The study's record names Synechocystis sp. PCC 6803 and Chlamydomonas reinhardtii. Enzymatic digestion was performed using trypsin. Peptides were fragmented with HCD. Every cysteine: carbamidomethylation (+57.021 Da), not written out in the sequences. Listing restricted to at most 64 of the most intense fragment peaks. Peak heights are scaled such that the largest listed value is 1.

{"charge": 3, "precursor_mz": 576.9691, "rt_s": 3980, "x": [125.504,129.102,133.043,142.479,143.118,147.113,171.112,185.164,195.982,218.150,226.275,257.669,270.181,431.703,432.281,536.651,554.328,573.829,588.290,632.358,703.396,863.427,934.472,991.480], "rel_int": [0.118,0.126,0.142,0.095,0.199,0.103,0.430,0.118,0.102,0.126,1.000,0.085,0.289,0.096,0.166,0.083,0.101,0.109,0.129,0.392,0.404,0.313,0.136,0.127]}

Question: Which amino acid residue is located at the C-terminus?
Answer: Lysine (K).

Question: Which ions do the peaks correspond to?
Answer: y1 (147.113), y2 (218.150), y4 (432.281), y6 (632.358), y7 (703.396), y8 (863.427), y9 (934.472), y10 (991.480), y12 2+ (588.290), b2 (171.112), b3 (270.181), b7 (554.328), y1-H2O (129.102), a2 (143.118), Imm-C(cam) (133.043)

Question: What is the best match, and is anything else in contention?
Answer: VAVIGGGPSGACAAETLAK
Conf.: 0.99

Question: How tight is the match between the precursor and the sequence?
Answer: The error is -1.2 ppm relative to the theoretical m/z of 576.9698.

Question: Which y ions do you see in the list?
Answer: y1, y2, y4, y6, y7, y8, y9, y10 and y12.

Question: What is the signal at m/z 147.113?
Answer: The peak at m/z 147.113 is the ion y1, which here means the last residue (K), charge 1+.